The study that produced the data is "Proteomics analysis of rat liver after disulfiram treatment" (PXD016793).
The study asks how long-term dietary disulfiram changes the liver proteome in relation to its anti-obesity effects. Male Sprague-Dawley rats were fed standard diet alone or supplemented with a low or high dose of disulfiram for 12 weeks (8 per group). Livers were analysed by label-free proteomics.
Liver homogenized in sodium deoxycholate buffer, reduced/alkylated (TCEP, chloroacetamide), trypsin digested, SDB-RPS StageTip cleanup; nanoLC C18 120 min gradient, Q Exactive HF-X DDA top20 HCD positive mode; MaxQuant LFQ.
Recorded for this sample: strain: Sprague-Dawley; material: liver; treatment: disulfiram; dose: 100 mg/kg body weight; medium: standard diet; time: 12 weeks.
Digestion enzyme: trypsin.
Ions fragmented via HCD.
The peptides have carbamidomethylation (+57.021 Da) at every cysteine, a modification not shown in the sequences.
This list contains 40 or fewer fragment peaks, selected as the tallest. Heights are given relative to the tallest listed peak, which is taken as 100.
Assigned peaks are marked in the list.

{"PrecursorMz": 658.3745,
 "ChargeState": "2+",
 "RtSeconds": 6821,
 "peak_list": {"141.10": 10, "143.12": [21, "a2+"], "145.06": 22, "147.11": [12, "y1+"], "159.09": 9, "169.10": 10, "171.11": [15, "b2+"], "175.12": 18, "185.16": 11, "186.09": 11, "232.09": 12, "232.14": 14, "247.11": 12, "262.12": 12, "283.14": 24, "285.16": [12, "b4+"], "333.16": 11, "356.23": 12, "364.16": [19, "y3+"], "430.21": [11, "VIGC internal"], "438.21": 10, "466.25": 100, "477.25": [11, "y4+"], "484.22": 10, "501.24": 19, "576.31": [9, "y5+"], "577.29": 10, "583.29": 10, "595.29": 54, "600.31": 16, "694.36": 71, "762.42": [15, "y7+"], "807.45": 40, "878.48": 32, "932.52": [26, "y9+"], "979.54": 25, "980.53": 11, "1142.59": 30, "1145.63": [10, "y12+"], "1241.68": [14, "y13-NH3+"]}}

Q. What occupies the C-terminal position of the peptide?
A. Lysine, K.

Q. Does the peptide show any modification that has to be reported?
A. No modifications to list.

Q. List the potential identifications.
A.
- GLGGVGLSVVIGCK (99%)